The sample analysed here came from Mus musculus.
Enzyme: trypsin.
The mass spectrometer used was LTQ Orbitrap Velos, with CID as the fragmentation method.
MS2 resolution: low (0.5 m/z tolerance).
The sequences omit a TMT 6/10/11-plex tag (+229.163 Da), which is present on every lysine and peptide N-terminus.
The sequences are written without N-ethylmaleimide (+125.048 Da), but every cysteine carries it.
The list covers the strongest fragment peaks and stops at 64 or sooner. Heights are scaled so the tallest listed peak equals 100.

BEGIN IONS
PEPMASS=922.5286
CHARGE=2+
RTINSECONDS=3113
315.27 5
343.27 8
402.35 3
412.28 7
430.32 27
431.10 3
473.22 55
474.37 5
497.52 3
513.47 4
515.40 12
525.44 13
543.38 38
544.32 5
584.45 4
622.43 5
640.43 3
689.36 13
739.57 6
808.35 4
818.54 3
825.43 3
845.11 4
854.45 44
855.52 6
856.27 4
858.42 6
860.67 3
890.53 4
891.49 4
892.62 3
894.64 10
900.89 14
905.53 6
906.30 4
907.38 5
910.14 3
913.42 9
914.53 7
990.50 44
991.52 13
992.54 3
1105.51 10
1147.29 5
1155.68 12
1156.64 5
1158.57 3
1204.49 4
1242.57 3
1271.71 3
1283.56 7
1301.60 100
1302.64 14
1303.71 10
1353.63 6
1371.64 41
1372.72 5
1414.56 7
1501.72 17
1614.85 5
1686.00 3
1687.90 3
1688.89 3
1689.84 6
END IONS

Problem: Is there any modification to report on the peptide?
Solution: None.

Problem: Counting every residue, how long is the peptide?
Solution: The peptide is 13 residues long.

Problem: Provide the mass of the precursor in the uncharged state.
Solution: (m/z − 1.00728) × 2 = 1843.043 Da.

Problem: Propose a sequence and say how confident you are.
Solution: ISIPVDATESEPK
Confidence: high

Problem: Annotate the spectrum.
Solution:
a1 315.27
b1 343.27
a2 402.35
b2-H2O 412.28
b2 430.32
y2 473.22
y2+i 474.37
a3 515.40
b3-H2O 525.44
b3 543.38
b3+i 544.32
b4-H2O 622.43
b4 640.43
y4 689.36
b5 739.57
y5 818.54
b6 854.45
b6+i 855.52
parent-H2O^2 913.42
y7 990.50
y7+i 991.52
y8 1105.51
b9 1155.68
b9+i 1156.64
y9 1204.49
b10 1242.57
y10-H2O 1283.56
y10 1301.60
y10+i 1302.64
b11-H2O 1353.63
b11 1371.64
b11+i 1372.72
y12 1501.72

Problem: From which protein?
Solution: Cotranscriptional regulator ARB2A (Arb2a, Q3TNH5), residues 122 to 134; the same sequence is also encoded elsewhere (other genes: 1).

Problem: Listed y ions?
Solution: y2, y4, y5, y7, y8, y9, y10 and y12.